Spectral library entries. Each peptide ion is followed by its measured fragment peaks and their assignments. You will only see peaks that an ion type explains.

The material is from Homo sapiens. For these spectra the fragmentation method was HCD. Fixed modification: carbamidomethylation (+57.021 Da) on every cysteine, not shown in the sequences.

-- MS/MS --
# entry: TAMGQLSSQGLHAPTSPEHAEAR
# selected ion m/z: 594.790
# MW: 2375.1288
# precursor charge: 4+
[145.0974 100] a2+
[158.0928 9] y1-NH3+
[173.0923 81] b2+
[175.1192 28] y1+
[246.1561 19] y2+
[292.1516 22] y5++
[299.1726 8] int GQL
[304.1335 9] b3+
[308.1725 10] int GLH
[317.1272 25] int MGQ
[360.1516 8] int SSQG
[379.2112 9] int GLHA
[405.1982 28] y7++
[446.2365 22] y4+
[448.7155 8] y8++
[547.7659 17] y10++
[583.2924 31] y5+
[592.2938 8] y17+++
[592.6255 10] y17+++ M+1
[629.9854 8] y18+++
[651.8178 13] y12++
[681.3331 18] b14-H2O++
[712.3441 8] y6+
[809.3917 31] y7+
[844.4211 11] y16++
[887.9279 46] y17++
[896.4343 13] y8+
[944.4670 20] y18++
[997.4838 11] y9+
[1094.5232 94] y10+
[1165.5640 25] y11+
Confidence: almost certain